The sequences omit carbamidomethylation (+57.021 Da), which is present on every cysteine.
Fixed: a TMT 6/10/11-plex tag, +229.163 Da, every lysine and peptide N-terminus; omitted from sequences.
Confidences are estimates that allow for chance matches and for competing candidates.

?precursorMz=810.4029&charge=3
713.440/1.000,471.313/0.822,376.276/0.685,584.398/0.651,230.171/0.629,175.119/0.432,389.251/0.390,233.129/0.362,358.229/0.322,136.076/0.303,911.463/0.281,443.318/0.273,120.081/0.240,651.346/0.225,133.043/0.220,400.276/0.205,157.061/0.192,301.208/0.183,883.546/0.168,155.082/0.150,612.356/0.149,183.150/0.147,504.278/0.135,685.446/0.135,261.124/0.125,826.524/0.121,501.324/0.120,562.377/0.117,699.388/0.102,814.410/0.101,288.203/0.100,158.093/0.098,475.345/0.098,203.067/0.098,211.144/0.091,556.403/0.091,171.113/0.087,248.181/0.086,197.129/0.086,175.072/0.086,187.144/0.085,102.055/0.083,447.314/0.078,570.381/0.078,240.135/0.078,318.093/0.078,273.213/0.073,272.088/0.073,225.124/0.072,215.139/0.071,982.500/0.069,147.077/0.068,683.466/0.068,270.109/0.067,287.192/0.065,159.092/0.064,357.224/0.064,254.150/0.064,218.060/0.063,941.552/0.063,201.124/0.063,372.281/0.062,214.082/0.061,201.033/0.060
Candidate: AGLLELGCSSDDAPYFDTIR (99%)
Molecular formula: C103[13C]4H166N25[15N]O36S
Precursor mass error: +3.5 ppm
Bond coverage: 15 of 19
Organism: Emiliania huxleyi
Order not fixed by the main ion series: C8-D12
Ions assigned:
713.440/1.000 (b(5)),471.313/0.822 (b(3)),376.276/0.685 (?),584.398/0.651 (b(4)),230.171/0.629 (whole tag),175.119/0.432 (y(1)),389.251/0.390 (y(3)),233.129/0.362 (int(PY-28)),358.229/0.322 (b(2)),136.076/0.303 (Imm-Y),911.463/0.281 (y(7)),443.318/0.273 (a(3)),120.081/0.240 (Imm-F),651.346/0.225 (y(5)),133.043/0.220 (Imm-C(cam)),400.276/0.205 (?),157.061/0.192 (int(SS-18)),301.208/0.183 (b(1)),883.546/0.168 (b(7)),155.082/0.150 (?),612.356/0.149 (?),183.150/0.147 (?),504.278/0.135 (y(4)),685.446/0.135 (a(5)),261.124/0.125 (int(PY)),826.524/0.121 (b(6)),501.324/0.120 (?),562.377/0.117 (?),699.388/0.102 (?),814.410/0.101 (y(6)),288.203/0.100 (y(2)),158.093/0.098 (y(1)-17),475.345/0.098 (?),203.067/0.098 (int(SD)),211.144/0.091 (?),556.403/0.091 (a(4)),171.113/0.087 (int(GL)),248.181/0.086 (?),197.129/0.086 (int(TI-18)),175.072/0.086 (int(SS)),187.144/0.085 (int(TI-28)),102.055/0.083 (Imm-E),447.314/0.078 (?),570.381/0.078 (?),240.135/0.078 (?),318.093/0.078 (int(SDD)),273.213/0.073 (a(1)),272.088/0.073 (?),225.124/0.072 (?),215.139/0.071 (int(TI)),982.500/0.069 (y(8)),147.077/0.068 (int(SS-28)),683.466/0.068 (?),270.109/0.067 (?),287.192/0.065 (?),159.092/0.064 (?),357.224/0.064 (?),254.150/0.064 (?),218.060/0.063 (int(GC)),941.552/0.063 (?),201.124/0.063 (?),372.281/0.062 (?),214.082/0.061 (?),201.033/0.060 (?)

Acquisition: The analysed material came from Emiliania huxleyi. The digest was prepared with trypsin. The measurements used Q Exactive HF as the mass spectrometer and HCD for fragmentation.